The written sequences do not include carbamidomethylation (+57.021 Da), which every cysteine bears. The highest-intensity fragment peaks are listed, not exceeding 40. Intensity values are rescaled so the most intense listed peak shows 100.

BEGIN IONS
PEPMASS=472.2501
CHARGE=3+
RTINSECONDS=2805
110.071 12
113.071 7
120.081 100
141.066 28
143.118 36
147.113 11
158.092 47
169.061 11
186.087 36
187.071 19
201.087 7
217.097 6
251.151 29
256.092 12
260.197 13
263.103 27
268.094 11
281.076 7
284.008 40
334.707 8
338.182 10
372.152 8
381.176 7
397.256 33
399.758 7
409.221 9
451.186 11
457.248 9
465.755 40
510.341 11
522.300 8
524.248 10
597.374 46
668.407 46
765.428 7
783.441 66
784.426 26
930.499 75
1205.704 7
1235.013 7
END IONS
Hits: {"NAEGIFDASLHLK": 0.99}
PTMs: none
Formula: C63H99N17O20
Calculated mass: 1413.7252 Da
Error: +2.3 ppm
Explained intensity: 75%
Bond coverage: 10 of 12
Protein match: Centrosomal protein of 290 kDa (CEP290, O15078)
Protein positions: 690-702
Species: Homo sapiens
Neutral mass: 1413.728 Da
Order taken from the database: N1-A2, E3-G4
Interpreted peaks:
- 110.07: imm H
- 120.08: imm F
- 147.11: y(1)
- 158.09: a(2)
- 169.06: b(2)-NH3
- 186.09: b(2)
- 187.07: int(EG)
- 201.09: int(AE)
- 251.15: int(LH)
- 260.20: y(2)
- 263.10: int(FD)
- 334.71: y(6)++
- 338.18: int(SLH)
- 372.15: b(4)
- 397.26: y(3)
- 409.22: int(ASLH)
- 457.25: y(8)-NH3++
- 465.76: y(8)++
- 510.34: y(4)
- 522.30: y(9)++
- 597.37: y(5)
- 668.41: y(6)
- 765.43: y(7)-H2O
- 783.44: y(7)
- 930.50: y(8)

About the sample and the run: The sample is from Homo sapiens. Proteolytic enzyme: trypsin. MS2 fragmentation method: HCD.